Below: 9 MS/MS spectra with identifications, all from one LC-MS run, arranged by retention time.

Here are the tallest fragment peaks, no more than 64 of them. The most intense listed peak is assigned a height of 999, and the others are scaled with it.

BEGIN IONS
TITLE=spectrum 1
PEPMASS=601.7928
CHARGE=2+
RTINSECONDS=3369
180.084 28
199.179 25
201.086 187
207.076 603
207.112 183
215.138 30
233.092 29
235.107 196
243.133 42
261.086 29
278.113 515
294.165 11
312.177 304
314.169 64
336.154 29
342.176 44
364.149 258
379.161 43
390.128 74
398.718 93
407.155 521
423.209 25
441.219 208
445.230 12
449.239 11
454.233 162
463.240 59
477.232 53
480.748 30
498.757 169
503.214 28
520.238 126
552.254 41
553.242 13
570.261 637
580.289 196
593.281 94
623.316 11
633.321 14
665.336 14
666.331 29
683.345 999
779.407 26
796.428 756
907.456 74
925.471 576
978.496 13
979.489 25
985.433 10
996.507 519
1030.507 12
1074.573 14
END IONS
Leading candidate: [+43.0058]-YAELLEEHR 0.99
Mods: carbamylation on the N-terminus; Precursor mass error: -1.4 ppm; Bond coverage: 7 of 8
Fragment ions: 683.345: y5, 796.428: y6, 570.261: y4, 207.076: b1, 925.471: y7, 407.155: b3, 996.507: y8, 278.113: b2, 312.177: y2, 441.219: y3, 201.086: int. AE, 498.757: y8++, 454.233: y7-H2O++, 520.238: b4, 593.281: precursor-NH3++, 398.718: y6++, 907.456: y7-H2O, 314.169: int. AEL, 463.240: y7++, 342.176: y5++, 379.161: a3, 243.133: int. EL, 552.254: y4-H2O, 215.138: int. EL-CO, 779.407: y6-NH3, 979.489: y8-NH3, 423.209: y3-H2O, 665.336: y5-H2O, 633.321: b5, 978.496: y8-H2O, 294.165: y2-H2O

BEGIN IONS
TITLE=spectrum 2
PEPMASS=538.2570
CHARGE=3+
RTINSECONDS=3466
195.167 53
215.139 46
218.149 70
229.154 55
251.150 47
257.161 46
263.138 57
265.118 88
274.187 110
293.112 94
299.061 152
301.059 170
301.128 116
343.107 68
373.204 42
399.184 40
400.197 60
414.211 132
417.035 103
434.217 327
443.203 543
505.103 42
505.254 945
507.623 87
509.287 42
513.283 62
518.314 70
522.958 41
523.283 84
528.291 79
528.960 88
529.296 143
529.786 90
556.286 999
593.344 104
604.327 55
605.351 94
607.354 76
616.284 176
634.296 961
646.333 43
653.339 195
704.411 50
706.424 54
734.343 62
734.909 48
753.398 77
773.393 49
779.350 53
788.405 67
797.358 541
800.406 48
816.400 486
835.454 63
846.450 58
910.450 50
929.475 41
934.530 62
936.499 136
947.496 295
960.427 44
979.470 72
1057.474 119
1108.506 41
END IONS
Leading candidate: [+43.0058]-VYHLPYYEAC[+57.0215]VR 0.99
Mods: carbamylation on the N-terminus and carbamidomethylation on C10; Precursor mass error: -0.8 ppm; Bond coverage: 8 of 11
Fragment ions: 556.286: b4, 634.296: y5, 505.254: y4, 443.203: b3, 797.358: y6, 816.400: b6, 434.217: y3, 653.339: b5, 616.284: y5-H2O, 414.211: int. YHL, 1057.474: y8, 301.128: int. YH, 274.187: y2, 293.112: int. YE, 265.118: int. YE-CO, 528.291: a4, 979.470: b7, 788.405: a6, 779.350: y6-H2O, 251.150: int. HL, 257.161: y2-NH3, 960.427: y7, 1108.506: b8, 399.184: y6++

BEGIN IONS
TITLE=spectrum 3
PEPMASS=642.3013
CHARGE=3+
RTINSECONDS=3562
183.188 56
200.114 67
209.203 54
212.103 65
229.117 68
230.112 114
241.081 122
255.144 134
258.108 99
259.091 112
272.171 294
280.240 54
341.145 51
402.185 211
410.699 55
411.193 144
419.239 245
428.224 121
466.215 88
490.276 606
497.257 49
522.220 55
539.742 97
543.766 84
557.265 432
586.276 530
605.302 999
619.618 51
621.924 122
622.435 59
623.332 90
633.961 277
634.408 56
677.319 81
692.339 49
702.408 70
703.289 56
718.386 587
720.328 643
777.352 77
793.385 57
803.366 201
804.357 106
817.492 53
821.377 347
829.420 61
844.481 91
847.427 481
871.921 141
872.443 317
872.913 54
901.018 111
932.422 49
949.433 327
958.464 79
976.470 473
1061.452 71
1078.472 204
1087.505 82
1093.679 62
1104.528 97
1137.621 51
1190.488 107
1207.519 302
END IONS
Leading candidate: [+43.0058]-RLDEYTQEEIDAFPR 0.99
Mods: carbamylation on the N-terminus; Precursor mass error: -7.4 ppm; Bond coverage: 12 of 14
Fragment ions: 605.302: y5, 720.328: b5, 490.276: y4, 718.386: y6, 847.427: y7, 976.470: y8, 557.265: b4, 821.377: b6, 949.433: b7, 1207.519: b9, 272.171: y2, 419.239: y3, 402.185: b6-H2O++, 1078.472: b8, 803.366: b6-H2O, 411.193: b6++, 255.144: y2-NH3, 241.081: int. EE-H2O, 428.224: b3, 230.112: int. TQ, 259.091: int. EE, 1190.488: b9-NH3, 804.357: b6-NH3, 258.108: int. QE, 539.742: b8++, 1104.528: y9, 466.215: b7-H2O++, 543.766: y9-H2O++, 1087.505: y9-NH3, 958.464: y8-H2O, 1061.452: b8-NH3, 229.117: int. LD, 200.114: b1, 212.103: int. TQ-H2O, 829.420: y7-H2O, 793.385: a6, 522.220: int. EYTQ

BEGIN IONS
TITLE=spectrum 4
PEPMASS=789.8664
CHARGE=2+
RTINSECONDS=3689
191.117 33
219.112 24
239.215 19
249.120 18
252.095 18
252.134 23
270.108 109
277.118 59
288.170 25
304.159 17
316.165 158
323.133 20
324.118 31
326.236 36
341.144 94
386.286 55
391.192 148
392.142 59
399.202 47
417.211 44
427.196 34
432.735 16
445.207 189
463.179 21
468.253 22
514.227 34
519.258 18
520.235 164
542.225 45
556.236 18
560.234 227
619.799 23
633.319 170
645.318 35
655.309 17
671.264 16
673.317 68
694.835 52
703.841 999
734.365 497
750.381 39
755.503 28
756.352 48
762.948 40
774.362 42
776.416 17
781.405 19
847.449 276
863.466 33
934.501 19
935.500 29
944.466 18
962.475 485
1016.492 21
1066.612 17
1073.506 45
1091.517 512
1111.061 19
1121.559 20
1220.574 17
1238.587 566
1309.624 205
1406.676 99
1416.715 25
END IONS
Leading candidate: [+43.0058]-EPAFEDITLESER 0.99
Mods: carbamylation on the N-terminus; Precursor mass error: -1.7 ppm; Bond coverage: 11 of 12
Fragment ions: 703.841: y12++, 1238.587: y10, 1091.517: y9, 734.365: y6, 962.475: y8, 847.449: y7, 560.234: int. PAFED, 1309.624: y11, 445.207: int. PAFE, 633.319: y5, 520.235: y4, 316.165: int. PAF, 391.192: y3, 270.108: b2, 1406.676: y12, 341.144: b3, 673.317: int. PAFEDI, 277.118: int. FE, 392.142: int. FED, 694.835: y12-H2O++, 1073.506: y9-H2O, 191.117: int. AF-CO, 219.112: int. AF, 619.799: y10++, 463.179: int. AFED, 323.133: b3-H2O, 944.466: y8-H2O, 249.120: int. FE-CO, 252.095: b2-H2O, 304.159: y2, 655.309: y11++, 1220.574: y10-H2O

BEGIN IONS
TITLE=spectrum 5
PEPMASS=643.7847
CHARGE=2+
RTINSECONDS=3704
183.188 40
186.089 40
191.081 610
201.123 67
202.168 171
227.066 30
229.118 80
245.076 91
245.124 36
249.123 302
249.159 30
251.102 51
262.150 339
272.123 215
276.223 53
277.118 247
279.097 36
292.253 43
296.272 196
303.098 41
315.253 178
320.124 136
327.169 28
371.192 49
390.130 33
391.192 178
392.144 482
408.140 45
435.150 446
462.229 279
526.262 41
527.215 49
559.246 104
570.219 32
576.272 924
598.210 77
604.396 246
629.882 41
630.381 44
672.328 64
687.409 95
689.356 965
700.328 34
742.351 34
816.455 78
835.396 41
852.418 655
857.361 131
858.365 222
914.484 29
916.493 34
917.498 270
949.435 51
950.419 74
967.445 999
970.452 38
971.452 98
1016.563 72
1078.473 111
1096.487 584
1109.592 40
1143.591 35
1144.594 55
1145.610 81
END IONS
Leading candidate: [+43.0058]-FEDYLNAESR 0.99
Mods: carbamylation on the N-terminus; Precursor mass error: -2.1 ppm; Bond coverage: 8 of 9
Fragment ions: 967.445: y8, 689.356: y6, 576.272: y5, 852.418: y7, 191.081: b1, 1096.487: y9, 435.150: b3, 262.150: y2, 462.229: y4, 391.192: y3, 320.124: b2, 1078.473: y9-H2O, 559.246: y5-NH3, 245.076: int. ED, 598.210: b4, 950.419: y8-NH3, 672.328: y6-NH3, 251.102: int. DY-CO, 949.435: y8-H2O, 408.140: int. EDY, 835.396: y7-NH3, 279.097: int. DY, 245.124: y2-NH3, 390.130: int. EDY-H2O, 570.219: a4, 227.066: int. ED-H2O

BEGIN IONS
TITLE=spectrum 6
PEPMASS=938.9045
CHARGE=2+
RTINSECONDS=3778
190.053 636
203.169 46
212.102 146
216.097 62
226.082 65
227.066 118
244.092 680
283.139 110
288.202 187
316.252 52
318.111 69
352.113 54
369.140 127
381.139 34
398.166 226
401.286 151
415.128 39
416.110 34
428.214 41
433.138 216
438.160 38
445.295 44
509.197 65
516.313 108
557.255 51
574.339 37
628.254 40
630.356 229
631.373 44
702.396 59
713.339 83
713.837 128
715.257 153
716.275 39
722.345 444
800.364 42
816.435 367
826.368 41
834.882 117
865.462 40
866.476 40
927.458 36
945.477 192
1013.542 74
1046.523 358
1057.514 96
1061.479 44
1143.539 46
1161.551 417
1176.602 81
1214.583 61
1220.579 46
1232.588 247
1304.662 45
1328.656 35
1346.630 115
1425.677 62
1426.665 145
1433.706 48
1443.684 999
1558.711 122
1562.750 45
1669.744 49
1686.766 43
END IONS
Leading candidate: [+43.0058]-M[+15.9949]QDPNADTEWNDILR 0.99
Mods: carbamylation on the N-terminus and oxidation on M1; Precursor mass error: -6.0 ppm; Bond coverage: 13 of 14
Fragment ions: 1443.684: y12, 244.092: int. QD, 722.345: y12++, 1161.551: y9, 816.435: y6, 1046.523: y8, 1232.588: y10, 630.356: y5, 398.166: int. DPNA, 945.477: y7, 288.202: y2, 401.286: y3, 212.102: int. PN, 1426.665: y12-NH3, 713.837: y12-NH3++, 1558.711: y13, 834.882: y14-H2O++, 1346.630: y11, 283.139: int. PNA, 516.313: y4, 713.339: y12-H2O++, 1425.677: y12-H2O, 216.097: int. QD-CO, 1214.583: y10-H2O, 1669.744: y14-NH3, 1143.539: y9-H2O, 1686.766: y14, 628.254: int. PNADTE, 927.458: y7-H2O

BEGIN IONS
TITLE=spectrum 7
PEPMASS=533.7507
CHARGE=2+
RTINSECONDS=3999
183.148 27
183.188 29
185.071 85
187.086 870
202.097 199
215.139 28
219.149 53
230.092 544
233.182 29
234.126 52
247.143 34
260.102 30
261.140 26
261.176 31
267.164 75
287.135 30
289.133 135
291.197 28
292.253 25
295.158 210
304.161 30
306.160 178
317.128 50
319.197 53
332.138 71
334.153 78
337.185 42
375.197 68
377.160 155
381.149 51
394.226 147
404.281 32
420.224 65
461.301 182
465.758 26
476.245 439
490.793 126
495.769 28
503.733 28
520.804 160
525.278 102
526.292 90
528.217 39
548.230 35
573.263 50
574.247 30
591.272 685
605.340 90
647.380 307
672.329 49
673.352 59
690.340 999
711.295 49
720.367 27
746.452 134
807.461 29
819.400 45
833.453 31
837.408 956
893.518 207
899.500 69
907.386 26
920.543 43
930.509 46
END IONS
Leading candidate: [+43.0058]-WFVDTAER 0.99
Mods: carbamylation on the N-terminus; Precursor mass error: -1.0 ppm; Bond coverage: 6 of 7
Fragment ions: 690.340: y6, 837.408: y7, 591.272: y5, 230.092: b1, 476.245: y4, 202.097: a1, 377.160: b2, 375.197: y3, 219.149: int. FV-CO, 573.263: y5-H2O, 672.329: y6-H2O, 819.400: y7-H2O, 247.143: int. FV, 304.161: y2, 287.135: y2-NH3, 574.247: y5-NH3

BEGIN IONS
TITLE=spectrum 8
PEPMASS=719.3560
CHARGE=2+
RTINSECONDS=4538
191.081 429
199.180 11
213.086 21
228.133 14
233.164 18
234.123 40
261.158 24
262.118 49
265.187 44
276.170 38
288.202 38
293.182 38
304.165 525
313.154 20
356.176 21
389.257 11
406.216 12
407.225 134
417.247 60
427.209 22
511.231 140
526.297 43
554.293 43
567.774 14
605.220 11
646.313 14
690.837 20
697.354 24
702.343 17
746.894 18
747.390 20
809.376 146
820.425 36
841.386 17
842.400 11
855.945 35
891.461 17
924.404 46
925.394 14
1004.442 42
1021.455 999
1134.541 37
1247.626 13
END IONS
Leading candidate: [+43.0058]-FLIPDYNDEIR 0.99
Mods: carbamylation on the N-terminus; Precursor mass error: +2.7 ppm; Bond coverage: 8 of 10
Fragment ions: 1021.455: b8, 304.165: b2, 191.081: b1, 809.376: y6, 511.231: y8++, 417.247: b3, 924.404: y7, 1004.442: b8-NH3, 288.202: y2, 276.170: a2, 1134.541: y9, 213.086: int. PD, 646.313: y5, 567.774: y9++, 1247.626: y10, 605.220: int. PDYND, 389.257: a3

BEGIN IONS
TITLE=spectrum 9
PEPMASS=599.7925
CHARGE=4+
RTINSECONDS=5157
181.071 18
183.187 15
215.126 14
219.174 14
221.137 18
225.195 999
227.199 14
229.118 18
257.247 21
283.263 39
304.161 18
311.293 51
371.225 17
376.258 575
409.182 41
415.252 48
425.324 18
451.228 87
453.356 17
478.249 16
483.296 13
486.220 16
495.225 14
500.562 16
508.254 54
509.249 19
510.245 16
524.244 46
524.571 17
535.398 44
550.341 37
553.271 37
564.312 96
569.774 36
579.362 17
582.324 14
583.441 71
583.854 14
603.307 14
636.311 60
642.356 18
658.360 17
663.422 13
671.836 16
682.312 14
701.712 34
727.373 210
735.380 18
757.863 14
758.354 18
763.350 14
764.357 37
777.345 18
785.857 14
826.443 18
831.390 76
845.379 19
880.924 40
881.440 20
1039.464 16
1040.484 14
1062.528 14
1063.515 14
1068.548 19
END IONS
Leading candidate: [+43.0058]-HVEVQVFGDHHGNAVYLFER 0.99
Mods: carbamylation on the N-terminus; Precursor mass error: -2.0 ppm; Bond coverage: 15 of 19
Fragment ions: 727.373: y5, 564.312: y4, 451.228: y3, 831.390: y14++, 636.311: b5, 508.254: b4, 524.244: b14+++, 409.182: b3, 880.924: y15++, 1068.548: y9, 777.345: b14-NH3++, 181.071: b1, 735.380: b6, 304.161: y2, 826.443: y6, 500.562: b13+++, 671.836: y11++, 785.857: b14++, 757.863: y13++, 603.307: y10++

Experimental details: organism=Homo sapiens. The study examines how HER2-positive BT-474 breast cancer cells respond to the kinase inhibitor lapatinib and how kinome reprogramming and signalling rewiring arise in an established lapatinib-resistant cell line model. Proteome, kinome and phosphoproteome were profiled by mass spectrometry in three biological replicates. BT-474 cell lysates digested; full proteome fractionated by hydrophilic strong anion exchange (24 fractions) and phosphopeptides enriched and fractionated (4 fractions); LC-MS/MS on a Q Exactive. Sample conditions: strain: BT-474; material: cultured breast cancer cells; extract: full proteome, hydrophilic strong anion exchange fractionation; fraction: 21. The peptides result from digestion with trypsin. Fragmentation | HCD.